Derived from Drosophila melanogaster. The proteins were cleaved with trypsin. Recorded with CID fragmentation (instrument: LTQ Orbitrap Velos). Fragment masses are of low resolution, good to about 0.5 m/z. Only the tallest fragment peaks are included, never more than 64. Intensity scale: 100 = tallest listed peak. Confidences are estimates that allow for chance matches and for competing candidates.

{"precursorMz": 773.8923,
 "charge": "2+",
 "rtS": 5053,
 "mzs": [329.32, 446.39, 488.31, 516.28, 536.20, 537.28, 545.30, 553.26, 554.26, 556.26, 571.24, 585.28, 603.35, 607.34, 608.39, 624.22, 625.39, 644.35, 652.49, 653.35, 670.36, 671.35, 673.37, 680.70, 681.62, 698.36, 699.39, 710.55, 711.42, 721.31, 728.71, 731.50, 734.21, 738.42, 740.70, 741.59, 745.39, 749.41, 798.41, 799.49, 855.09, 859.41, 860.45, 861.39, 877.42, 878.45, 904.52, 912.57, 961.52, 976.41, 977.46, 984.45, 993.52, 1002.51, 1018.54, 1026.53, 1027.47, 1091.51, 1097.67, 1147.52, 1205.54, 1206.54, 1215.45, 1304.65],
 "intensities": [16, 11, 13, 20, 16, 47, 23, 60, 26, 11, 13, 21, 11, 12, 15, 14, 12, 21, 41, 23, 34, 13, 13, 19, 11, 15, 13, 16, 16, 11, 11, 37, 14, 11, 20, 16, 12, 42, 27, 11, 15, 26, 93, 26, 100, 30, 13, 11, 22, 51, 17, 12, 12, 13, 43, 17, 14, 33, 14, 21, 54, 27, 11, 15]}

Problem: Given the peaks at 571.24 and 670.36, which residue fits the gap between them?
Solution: Taking the difference yields 99.12, in agreement with valine (V), residue mass 99.07.

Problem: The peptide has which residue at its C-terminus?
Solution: Residue: lysine (K).

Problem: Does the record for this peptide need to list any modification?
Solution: No, none.

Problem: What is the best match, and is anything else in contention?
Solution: ELVNDVQPDGFVSK, 99%

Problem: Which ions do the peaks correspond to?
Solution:
m/z 537.28: y(5)
m/z 553.26: b(5)-18
m/z 571.24: b(5)
m/z 603.35: y(11)^2
m/z 670.36: b(6)
m/z 671.35: b(6)+i
m/z 749.41: y(7)
m/z 798.41: b(7)
m/z 799.49: b(7)+i
m/z 859.41: y(8)-18
m/z 860.45: y(8)-17
m/z 861.39: y(8)-17+i
m/z 877.42: y(8)
m/z 878.45: y(8)+i
m/z 976.41: y(9)
m/z 977.46: y(9)+i
m/z 993.52: b(9)-17
m/z 1091.51: y(10)
m/z 1205.54: y(11)
m/z 1206.54: y(11)+i
m/z 1304.65: y(12)

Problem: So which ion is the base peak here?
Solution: At m/z 877.42 the ion is y(8), which denotes the last 8 residues (QPDGFVSK), charge 1+.

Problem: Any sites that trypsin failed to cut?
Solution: No missed sites.